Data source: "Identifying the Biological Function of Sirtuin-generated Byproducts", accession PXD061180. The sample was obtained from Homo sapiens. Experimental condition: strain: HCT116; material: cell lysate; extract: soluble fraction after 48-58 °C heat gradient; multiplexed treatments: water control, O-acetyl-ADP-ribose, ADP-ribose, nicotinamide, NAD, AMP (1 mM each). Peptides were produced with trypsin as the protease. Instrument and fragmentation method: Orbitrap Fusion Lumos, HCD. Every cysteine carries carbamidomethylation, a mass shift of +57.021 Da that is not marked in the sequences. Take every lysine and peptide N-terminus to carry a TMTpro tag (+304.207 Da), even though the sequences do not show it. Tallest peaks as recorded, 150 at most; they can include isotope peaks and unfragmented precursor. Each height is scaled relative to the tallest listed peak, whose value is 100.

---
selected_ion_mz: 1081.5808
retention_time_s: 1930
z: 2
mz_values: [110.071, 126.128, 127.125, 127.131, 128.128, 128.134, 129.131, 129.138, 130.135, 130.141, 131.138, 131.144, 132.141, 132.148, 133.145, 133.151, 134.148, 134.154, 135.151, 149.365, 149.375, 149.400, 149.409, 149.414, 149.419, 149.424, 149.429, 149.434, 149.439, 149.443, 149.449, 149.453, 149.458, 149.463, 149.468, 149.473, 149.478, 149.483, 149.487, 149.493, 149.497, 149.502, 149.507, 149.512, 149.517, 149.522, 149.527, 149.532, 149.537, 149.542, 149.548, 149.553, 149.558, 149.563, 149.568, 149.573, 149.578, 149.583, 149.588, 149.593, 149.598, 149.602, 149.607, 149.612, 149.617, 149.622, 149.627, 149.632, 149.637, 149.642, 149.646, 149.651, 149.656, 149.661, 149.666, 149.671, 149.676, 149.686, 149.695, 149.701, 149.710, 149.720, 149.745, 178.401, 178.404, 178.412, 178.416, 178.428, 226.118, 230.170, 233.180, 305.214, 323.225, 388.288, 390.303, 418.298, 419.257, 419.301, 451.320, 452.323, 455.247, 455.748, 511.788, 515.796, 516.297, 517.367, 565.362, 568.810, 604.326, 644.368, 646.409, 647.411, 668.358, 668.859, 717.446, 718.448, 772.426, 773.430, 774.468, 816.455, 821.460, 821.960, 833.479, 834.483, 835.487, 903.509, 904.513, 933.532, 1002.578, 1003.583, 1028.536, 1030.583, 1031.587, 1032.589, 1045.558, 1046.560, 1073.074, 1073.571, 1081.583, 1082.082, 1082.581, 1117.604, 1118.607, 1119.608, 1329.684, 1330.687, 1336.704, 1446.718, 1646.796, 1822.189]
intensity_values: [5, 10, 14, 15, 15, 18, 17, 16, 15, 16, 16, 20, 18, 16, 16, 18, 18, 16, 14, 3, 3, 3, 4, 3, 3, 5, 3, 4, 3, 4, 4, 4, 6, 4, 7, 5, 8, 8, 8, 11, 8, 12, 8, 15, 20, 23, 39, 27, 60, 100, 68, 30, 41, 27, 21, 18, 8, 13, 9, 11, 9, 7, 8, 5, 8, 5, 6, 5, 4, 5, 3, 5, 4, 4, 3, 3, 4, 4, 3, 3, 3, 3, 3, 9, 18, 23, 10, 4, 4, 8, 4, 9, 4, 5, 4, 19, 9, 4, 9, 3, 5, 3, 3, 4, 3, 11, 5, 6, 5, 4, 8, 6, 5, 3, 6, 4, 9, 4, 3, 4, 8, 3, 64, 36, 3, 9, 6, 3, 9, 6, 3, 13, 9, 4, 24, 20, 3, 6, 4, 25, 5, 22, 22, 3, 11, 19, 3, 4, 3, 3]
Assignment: LVEAGEVDPDPGNNK
Assignment confidence: confident, 99%
Also possible: none found
Formula: C81[13C]14H154N20[15N]4O32
Calculated mass: 2161.1512 Da
Explained intensity: 38%
Bonds covered: 11 of 14
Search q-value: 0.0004
Measured neutral mass: 2161.147 Da
Fragment matches: [(126.13, "reporter"), (127.13, "reporter"), (127.13, "reporter"), (128.13, "reporter"), (128.13, "reporter"), (129.13, "reporter"), (129.14, "reporter"), (130.14, "reporter"), (130.14, "reporter"), (131.14, "reporter"), (131.14, "reporter"), (132.14, "reporter"), (132.15, "reporter"), (133.15, "reporter"), (133.15, "reporter"), (134.15, "reporter"), (134.15, "reporter"), (135.15, "reporter"), (305.21, "intact tag"), (390.30, "a1"), (418.30, "b1"), (419.30, "b1 M+1"), (451.32, "y1"), (452.32, "y1 M+1"), (517.37, "b2"), (565.36, "y2"), (646.41, "b3"), (647.41, "b3 M+1"), (717.45, "b4"), (718.45, "b4 M+1"), (774.47, "b5"), (816.46, "y5-NH3"), (833.48, "y5"), (834.48, "y5 M+1"), (835.49, "y5 M+2"), (903.51, "b6"), (904.51, "b6 M+1"), (1002.58, "b7"), (1003.58, "b7 M+1"), (1028.54, "y7-NH3"), (1045.56, "y7"), (1046.56, "y7 M+1"), (1073.07, "precursor-NH3 2+"), (1073.57, "precursor-NH3 2+ M+1"), (1081.58, "precursor 2+"), (1117.60, "b8"), (1118.61, "b8 M+1"), (1119.61, "b8 M+2"), (1329.68, "b10")]